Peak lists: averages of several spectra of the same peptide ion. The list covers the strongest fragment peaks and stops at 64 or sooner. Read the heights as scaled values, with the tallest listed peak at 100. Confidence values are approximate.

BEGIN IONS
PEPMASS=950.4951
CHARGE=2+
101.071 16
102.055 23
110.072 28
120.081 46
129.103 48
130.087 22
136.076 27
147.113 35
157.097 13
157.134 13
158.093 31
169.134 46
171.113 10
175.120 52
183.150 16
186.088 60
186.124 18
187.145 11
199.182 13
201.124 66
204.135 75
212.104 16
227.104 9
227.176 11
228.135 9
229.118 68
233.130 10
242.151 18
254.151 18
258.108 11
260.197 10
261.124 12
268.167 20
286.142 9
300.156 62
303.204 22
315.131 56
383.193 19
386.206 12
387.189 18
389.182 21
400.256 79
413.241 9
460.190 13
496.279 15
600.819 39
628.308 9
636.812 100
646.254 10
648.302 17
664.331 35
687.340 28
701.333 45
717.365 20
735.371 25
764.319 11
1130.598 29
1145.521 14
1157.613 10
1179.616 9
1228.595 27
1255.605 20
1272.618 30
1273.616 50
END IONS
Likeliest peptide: DIALTIPNLPADEVPVGK with a potassium ion in place of a proton (+37.956 Da) (unlocalised) - 0.99
Protein: Serine--tRNA ligase (serS, P0A8L1)
Protein positions: 98-115
Peak labels:
ion	m/z
imm(E)	102.055
y1-H2O	129.103
y1-NH3	130.087
y1	147.113
y2-H2O	186.124
a2	201.124
y2	204.135
b2	229.118
PVG internal	254.151
b3	300.156
y3	303.204
y4	400.256
b4	413.241
b5-H2O	496.279
y12-H2O(2+)	628.308
PNLPAD[Cation:K] internal	646.254
y14-H2O(2+)	735.371
y7-NH3	764.319
b12-NH3	1255.605
b12	1272.618
y12	1273.616

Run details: Sample species: Escherichia coli. MS2 fragmentation method: HCD.